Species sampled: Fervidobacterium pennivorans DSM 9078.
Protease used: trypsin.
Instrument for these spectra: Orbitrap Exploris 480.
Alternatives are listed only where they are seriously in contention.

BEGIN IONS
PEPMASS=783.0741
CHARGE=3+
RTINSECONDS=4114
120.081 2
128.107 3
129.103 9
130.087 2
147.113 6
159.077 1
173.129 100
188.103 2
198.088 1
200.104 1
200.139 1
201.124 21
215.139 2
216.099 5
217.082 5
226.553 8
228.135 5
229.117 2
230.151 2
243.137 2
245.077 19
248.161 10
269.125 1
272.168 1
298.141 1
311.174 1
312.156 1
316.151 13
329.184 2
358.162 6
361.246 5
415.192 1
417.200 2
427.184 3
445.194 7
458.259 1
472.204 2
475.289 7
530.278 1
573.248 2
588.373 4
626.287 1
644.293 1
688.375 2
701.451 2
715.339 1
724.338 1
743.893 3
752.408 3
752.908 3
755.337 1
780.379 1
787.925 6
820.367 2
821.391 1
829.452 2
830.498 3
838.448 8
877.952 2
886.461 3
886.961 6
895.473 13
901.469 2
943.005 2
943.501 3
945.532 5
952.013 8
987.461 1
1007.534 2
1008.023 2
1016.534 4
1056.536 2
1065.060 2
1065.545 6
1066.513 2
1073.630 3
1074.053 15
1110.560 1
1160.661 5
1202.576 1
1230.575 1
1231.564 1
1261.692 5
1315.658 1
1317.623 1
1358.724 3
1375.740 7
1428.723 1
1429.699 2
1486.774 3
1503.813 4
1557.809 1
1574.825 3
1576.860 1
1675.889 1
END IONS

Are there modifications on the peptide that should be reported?
No, none to report.

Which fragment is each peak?
129.10 -> y1-H2O; 130.09 -> y1-NH3; 147.11 -> y1; 173.13 -> a2; 188.10 -> internal NT-CO; 198.09 -> internal NT-H2O; 200.10 -> internal AQ; 200.14 -> internal LN-CO; 201.12 -> b2; 215.14 -> internal LT; 216.10 -> internal NT; 217.08 -> internal DE-CO; 228.14 -> internal LN; 229.12 -> internal ID; 230.15 -> y2-H2O; 243.14 -> internal EL; 245.08 -> internal DE; 248.16 -> y2; 298.14 -> b3-H2O; 311.17 -> internal LNT-H2O; 316.15 -> b3; 329.18 -> internal LNT; 358.16 -> internal IDE; 361.25 -> y3; 415.19 -> internal NTAQ; 417.20 -> a4; 427.18 -> b4-H2O; 445.19 -> b4; 458.26 -> y4-NH3; 472.20 -> internal DELN; 475.29 -> y4; 588.37 -> y5; 688.38 -> y12++; 701.45 -> y6; 743.89 -> y13-NH3++; 752.41 -> y13++; 752.91 -> y13++ M+1; 787.93 -> y14++; 829.45 -> y15-H2O++; 830.50 -> y7; 838.45 -> y15++; 886.46 -> y16-H2O++; 886.96 -> y16-NH3++; 895.47 -> y16++; 943.01 -> y17-H2O++; 943.50 -> y17-NH3++; 945.53 -> y8; 952.01 -> y17++; 1007.53 -> y18-H2O++; 1008.02 -> y18-NH3++; 1016.53 -> y18++; 1065.55 -> y19-NH3++; 1073.63 -> y9; 1074.05 -> y19++; 1160.66 -> y10; 1261.69 -> y11; 1358.72 -> y12-NH3; 1375.74 -> y12; 1486.77 -> y13-NH3; 1503.81 -> y13; 1557.81 -> y14-NH3; 1675.89 -> y15

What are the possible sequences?
1. SIDELNTAQNTSKDELLNLTK (confidence 0.99)

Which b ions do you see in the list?
b2, b3 and b4.

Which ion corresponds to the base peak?
The signal at m/z 173.129 is annotated a2: the first 2 residues (SI), charge 1+, minus CO.

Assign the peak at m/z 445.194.
Ion b4 is the peak at m/z 445.194: the first 4 residues (SIDE), charge 1+.

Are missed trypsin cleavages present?
The enzyme failed to cut after K13, giving a count of 1.